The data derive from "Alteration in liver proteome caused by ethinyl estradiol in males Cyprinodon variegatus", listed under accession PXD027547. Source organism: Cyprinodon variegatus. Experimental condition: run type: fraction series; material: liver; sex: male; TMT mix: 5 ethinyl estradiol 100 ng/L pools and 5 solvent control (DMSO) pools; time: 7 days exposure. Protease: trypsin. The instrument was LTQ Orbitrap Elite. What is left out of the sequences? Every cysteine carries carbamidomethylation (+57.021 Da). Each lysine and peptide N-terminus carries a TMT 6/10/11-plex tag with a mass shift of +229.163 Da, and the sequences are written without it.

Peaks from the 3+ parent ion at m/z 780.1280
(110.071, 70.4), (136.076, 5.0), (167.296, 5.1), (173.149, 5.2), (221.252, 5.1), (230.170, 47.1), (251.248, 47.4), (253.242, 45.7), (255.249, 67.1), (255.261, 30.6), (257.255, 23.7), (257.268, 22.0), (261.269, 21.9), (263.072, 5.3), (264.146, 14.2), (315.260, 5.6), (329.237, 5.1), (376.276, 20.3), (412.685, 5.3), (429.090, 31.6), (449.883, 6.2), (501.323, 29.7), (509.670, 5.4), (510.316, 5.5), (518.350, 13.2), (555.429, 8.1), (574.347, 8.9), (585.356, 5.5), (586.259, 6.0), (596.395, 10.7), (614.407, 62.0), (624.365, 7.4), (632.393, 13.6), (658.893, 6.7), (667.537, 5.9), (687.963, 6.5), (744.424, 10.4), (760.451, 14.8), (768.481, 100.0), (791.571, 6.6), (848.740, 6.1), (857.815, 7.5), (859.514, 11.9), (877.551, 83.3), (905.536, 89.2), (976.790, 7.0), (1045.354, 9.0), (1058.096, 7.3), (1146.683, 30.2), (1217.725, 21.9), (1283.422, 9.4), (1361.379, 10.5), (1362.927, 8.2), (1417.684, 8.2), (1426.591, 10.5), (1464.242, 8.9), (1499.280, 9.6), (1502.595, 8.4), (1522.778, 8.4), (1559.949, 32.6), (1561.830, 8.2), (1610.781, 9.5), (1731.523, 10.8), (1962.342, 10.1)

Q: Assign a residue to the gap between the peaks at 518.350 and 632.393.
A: The difference is 114.043, which corresponds to asparagine (N), residue mass 114.043.

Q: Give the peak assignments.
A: {"376.276": "y1 +K", "518.350": "y3 +AA", "632.393": "y4 +N", "760.451": "y5 +Q", "859.514": "y6 +V", "329.237": "b1 +V", "501.323": "b3 +AT", "614.407": "b4 +L", "768.481": "b6 +PG", "905.536": "b7 +H", "1146.683": "b9 +IQ", "1217.725": "b10 +A", "658.893": "b11^2 +V", "596.395": "b4-H2O", "877.551": "a7", "110.071": "imm(H)", "136.076": "imm(Y)", "230.170": "intact tag"}

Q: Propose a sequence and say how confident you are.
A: VATLPGHIQAVYVQNAAK
Certainty: firm
Other possibilities: none close

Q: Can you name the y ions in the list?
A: y1, y3, y4, y5 and y6.